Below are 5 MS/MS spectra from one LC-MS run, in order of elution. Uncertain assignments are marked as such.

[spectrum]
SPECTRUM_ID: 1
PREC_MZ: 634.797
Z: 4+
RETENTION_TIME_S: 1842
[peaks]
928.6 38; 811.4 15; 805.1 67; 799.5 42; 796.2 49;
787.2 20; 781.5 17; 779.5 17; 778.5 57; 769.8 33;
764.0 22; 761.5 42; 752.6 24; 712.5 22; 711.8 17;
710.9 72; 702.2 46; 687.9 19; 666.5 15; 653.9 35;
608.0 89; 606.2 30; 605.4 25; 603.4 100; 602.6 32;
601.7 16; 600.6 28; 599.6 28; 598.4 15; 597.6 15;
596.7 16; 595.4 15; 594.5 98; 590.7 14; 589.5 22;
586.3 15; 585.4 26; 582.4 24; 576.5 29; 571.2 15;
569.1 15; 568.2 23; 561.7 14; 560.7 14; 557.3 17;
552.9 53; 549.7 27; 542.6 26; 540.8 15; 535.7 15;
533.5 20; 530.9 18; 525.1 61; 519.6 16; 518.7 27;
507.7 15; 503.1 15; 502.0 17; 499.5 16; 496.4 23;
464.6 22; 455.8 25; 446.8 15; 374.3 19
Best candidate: no peptide assigned
Precursor neutral mass: 2535.159 Da

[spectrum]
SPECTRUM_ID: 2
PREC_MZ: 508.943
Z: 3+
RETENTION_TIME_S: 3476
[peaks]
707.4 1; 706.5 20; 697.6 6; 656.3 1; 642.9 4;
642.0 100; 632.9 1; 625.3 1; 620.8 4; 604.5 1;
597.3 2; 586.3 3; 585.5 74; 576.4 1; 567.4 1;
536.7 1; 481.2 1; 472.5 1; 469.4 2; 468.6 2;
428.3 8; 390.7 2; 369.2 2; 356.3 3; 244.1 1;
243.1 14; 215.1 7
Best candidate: IELPQFSIVEH[Carbamidomethyl]R (70%)
Precursor neutral mass: 1523.807 Da
Assignments:
215.1 a2
243.1 b2
356.3 b3
369.2 y2
428.3 y10^3+
585.5 y9^2+
642.0 y10^2+
697.6 y11-18^2+
706.5 y11^2+

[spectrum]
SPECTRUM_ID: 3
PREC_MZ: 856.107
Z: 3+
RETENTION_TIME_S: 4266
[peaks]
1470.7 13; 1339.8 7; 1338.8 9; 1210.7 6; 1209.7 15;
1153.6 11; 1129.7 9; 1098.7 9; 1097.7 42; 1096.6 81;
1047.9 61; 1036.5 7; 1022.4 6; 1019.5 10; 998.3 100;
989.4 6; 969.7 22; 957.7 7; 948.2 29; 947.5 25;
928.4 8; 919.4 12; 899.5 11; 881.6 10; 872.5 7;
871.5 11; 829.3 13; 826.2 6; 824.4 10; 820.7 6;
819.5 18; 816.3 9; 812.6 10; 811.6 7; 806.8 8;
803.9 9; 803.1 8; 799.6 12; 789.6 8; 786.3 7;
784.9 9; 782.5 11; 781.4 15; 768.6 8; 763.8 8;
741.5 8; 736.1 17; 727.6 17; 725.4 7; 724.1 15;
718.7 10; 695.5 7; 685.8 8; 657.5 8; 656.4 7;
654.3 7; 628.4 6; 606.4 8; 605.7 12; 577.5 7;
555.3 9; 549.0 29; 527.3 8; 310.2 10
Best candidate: GDDNAVTGVTK[Carbamidomethyl]IELPQFSIVDYK (60%); alternatively GDDNAVTGVTKIE[Carbamidomethyl]LPQFSIVDYK (10%)
Localization is not certain.
Precursor neutral mass: 2565.299 Da
Assignments for the first candidate:
310.2 y2
555.3 b6-17
736.1 b14^2+
829.3 b9
871.5 y7
872.5 y7 isotope
919.4 y15^2+
947.5 y16^2+
998.3 y17^2+
1047.9 y18^2+
1096.6 y9
1097.7 y9 isotope
1209.7 y10
1338.8 y11
1339.8 y11 isotope
1470.7 b14

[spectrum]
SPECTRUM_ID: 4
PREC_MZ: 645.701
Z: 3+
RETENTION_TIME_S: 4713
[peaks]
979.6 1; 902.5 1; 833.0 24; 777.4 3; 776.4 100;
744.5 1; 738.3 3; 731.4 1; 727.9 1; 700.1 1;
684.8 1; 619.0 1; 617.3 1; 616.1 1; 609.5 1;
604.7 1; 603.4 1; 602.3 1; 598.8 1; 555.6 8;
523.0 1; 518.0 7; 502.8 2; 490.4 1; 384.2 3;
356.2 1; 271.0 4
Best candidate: [Formyl]-IELPQFSIVDYKLITK (40%)
Precursor neutral mass: 1934.081 Da
Assignments:
271.0 b2
384.2 b3
518.0 y13^3+
555.6 y14^3+
738.3 b6-18
776.4 y13^2+
833.0 y14^2+

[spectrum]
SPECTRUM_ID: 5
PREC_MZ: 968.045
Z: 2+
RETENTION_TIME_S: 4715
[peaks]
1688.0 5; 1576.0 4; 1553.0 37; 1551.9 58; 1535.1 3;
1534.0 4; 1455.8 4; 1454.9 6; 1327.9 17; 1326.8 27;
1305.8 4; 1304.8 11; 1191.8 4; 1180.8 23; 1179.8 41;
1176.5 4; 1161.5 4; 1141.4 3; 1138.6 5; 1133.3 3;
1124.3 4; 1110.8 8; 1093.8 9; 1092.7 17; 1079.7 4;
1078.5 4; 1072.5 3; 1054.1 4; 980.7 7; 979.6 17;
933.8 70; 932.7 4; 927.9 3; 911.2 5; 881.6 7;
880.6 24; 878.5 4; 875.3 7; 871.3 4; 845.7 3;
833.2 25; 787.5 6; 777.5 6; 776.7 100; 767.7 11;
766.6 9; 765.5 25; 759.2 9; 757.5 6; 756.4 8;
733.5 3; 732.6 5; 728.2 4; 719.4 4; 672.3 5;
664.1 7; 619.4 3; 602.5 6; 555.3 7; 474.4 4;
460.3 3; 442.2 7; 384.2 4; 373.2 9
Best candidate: [Formyl]-IELPQFSIVDYKLITK (80%)
Precursor neutral mass: 1934.075 Da
Assignments:
384.2 b3
474.4 y4
602.5 y5
664.1 y11^2+
728.2 y12^2+
756.4 b6
765.5 y6
766.6 y6 isotope
767.7 y13-18^2+
776.7 y13^2+
833.2 y14^2+
880.6 y7
881.6 y7 isotope
979.6 y8
980.7 y8 isotope
1092.7 y9
1093.8 y9 isotope
1179.8 y10
1180.8 y10 isotope
1326.8 y11
1327.9 y11 isotope
1454.9 y12
1455.8 y12 isotope
1534.0 y13-18
1535.1 y13-18 isotope
1551.9 y13
1553.0 y13 isotope
1688.0 b14

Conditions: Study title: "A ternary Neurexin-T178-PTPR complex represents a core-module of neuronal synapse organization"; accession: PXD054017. Species in the dataset: Mus musculus and Rattus norvegicus. Multi-epitope affinity purifications with many antibodies against synaptic proteins, using solubilized mouse brain membranes, were analysed by label-free MS to map trans-synaptic protein networks; IgG and target-knockout APs serve as negative controls. Knockdown of the tetraspanin T178B in cultured neurons tested its role in the Neurexin-T178-PTPR core module. Experimental condition: material: brain membrane fraction; treatment: affinity purification with anti-GBRA1; method: Orbitrap Elite, CID top10. The protein sample was treated with trypsin for digestion. Fragments were measured at unit resolution, so match them within 0.5 m/z.